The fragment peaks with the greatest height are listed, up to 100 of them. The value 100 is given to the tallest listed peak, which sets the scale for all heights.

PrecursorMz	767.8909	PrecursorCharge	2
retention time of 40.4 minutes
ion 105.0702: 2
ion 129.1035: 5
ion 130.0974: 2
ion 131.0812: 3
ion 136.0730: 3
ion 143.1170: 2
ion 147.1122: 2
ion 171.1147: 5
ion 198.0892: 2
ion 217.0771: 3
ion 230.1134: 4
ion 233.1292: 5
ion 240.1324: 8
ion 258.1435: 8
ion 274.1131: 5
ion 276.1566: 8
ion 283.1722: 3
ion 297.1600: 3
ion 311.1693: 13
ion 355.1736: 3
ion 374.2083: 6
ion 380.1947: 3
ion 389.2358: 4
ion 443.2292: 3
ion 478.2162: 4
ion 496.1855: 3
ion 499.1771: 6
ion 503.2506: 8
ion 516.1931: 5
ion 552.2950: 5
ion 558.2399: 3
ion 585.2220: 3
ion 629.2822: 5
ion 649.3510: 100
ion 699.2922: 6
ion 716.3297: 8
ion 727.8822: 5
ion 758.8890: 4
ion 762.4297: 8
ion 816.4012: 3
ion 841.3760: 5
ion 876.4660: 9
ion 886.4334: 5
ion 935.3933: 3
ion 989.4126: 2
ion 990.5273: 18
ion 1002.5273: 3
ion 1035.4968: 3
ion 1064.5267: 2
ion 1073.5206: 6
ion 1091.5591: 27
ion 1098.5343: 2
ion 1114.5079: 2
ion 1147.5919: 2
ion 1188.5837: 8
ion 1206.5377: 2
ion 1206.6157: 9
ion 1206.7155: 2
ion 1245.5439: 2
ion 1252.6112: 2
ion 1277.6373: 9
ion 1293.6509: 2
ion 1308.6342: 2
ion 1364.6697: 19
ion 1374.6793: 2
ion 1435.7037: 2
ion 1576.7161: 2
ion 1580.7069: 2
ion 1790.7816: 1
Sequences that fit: {"VASADTNNIPYLEK": "firm"}
Modified residues: none; Mass error: -0.2 ppm; Matched intensity: 67%; Bond coverage: 13 of 13; Observed mass: 1533.767 Da; Order not shown by the fragments: none
Identified fragments:
649.3510: y5
1091.5591: y9
1364.6697: y12
990.5273: y8
311.1693: b4-18
1277.6373: y11
1206.6157: y10
876.4660: y7
762.4297: y6
503.2506: internal PYLE
1188.5837: y10-18
240.1324: b3-18
258.1435: b3
276.1566: y2
374.2083: internal IPY
552.2950: y4
129.1035: y1-18
171.1147: b2
886.4334: b9
230.1134: internal ASA
389.2358: y3
758.8890: precursor-18(2+)
136.0730: immonium Y
143.1170: a2
147.1122: y1
1435.7037: y13

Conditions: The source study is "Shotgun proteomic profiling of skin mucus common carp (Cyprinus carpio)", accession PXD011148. The sample derives from Cyprinus carpio. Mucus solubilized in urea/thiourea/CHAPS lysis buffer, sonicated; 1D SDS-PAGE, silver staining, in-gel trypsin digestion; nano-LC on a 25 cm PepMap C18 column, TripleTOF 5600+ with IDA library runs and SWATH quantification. Sample details: material: skin mucus; treatment: Ichthyophthirius multifiliis exposure by cohabitation; time: 1 day post-exposure; group: exposed 1 day. The protease here was trypsin. The data come from TripleTOF 5600.